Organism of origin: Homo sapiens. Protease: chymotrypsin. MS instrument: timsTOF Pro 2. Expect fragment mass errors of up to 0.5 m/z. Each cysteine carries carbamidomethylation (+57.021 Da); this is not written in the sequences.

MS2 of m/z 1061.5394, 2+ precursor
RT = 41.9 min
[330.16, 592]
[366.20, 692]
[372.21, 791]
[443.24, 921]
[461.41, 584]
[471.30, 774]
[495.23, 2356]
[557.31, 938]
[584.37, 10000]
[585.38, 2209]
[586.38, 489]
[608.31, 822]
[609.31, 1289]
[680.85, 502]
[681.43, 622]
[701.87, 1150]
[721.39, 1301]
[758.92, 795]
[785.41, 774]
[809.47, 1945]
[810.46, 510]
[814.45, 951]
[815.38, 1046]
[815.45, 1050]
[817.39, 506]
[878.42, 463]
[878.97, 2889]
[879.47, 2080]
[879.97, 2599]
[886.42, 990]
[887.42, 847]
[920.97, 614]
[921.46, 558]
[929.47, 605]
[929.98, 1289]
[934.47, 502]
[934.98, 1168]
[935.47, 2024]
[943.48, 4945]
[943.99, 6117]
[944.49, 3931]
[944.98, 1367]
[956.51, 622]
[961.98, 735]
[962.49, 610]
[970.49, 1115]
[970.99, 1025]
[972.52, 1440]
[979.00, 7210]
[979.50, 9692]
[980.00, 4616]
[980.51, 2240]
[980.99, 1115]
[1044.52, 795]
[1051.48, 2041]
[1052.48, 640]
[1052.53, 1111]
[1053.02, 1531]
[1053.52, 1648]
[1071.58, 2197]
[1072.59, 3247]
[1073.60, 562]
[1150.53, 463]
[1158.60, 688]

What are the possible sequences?
TVRNLPQYVSNELLEEAF
ID confidence: confident, 99%

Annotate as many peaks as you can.
584.37 [b5] | 979.50 [b17^2] | 943.48 [b16^2] | 878.97 [b15^2] | 495.23 [y4] | 585.38 [b5 iso1] | 1071.58 [b9] | 1051.48 [y9] | 809.47 [b7] | 972.52 [b8] | 721.39 [y6] | 814.45 [b14^2] | 443.24 [a4] | 608.31 [y5] | 471.30 [b4] | 366.20 [y3] | 1158.60 [b10] | 1052.48 [y9 iso1] | 681.43 [b6] | 810.46 [b7 iso1] | 1150.53 [y10]

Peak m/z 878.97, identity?
The ion observed at m/z 878.97 is b15^2. It represents the first 15 residues (TVRNLPQYVSNELLE), charge 2+.

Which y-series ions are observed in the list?
y3, y4, y5, y6, y9 and y10.

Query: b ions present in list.
b4, b5, b6, b7, b8, b9, b10, b14, b15, b16 and b17.